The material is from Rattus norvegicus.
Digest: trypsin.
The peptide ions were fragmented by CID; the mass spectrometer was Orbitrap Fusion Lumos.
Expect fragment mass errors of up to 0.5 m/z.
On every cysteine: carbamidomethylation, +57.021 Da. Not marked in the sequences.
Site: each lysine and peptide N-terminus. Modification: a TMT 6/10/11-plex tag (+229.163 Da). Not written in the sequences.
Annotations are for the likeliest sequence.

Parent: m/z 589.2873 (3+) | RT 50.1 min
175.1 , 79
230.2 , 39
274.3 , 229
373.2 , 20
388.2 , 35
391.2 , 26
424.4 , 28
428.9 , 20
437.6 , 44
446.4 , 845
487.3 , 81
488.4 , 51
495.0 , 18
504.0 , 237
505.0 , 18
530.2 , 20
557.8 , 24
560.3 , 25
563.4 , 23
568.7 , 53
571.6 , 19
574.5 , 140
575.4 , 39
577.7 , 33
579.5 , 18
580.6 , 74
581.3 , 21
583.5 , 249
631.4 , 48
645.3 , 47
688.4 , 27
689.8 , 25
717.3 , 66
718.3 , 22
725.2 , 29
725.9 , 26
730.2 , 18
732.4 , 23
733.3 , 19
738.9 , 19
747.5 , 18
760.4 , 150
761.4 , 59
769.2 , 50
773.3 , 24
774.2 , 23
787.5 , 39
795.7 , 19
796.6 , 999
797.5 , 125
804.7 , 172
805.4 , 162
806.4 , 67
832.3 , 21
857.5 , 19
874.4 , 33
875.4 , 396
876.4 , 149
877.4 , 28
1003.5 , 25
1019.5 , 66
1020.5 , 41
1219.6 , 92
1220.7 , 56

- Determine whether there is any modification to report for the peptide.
  No.

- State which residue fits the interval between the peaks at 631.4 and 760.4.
  The residue matching the gap of 129.0 is glutamate (E), residue mass 129.0.

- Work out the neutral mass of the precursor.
  The m/z less the proton mass (1.00728), all multiplied by 3, is 1764.840 Da.

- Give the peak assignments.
  175.1 is y1, 274.3 is y4++, 373.2 is y3-H2O, 388.2 is b2, 391.2 is y3, 446.4 is y7++, 487.3 is b3, 504.0 is y8++, 530.2 is y4-NH3, 583.5 is prec-H2O+++, 631.4 is b5, 645.3 is y5-NH3, 688.4 is b11++, 689.8 is y12++, 732.4 is a6, 760.4 is b6, 761.4 is b6 13C, 773.3 is y6-NH3, 796.6 is b13++, 874.4 is y7-NH3, 875.4 is b7, 876.4 is b7 13C, 1219.6 is b10, 1220.7 is b10 13C

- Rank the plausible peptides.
  SAVSGEDTQDRTDR
How sure: very strong, 99%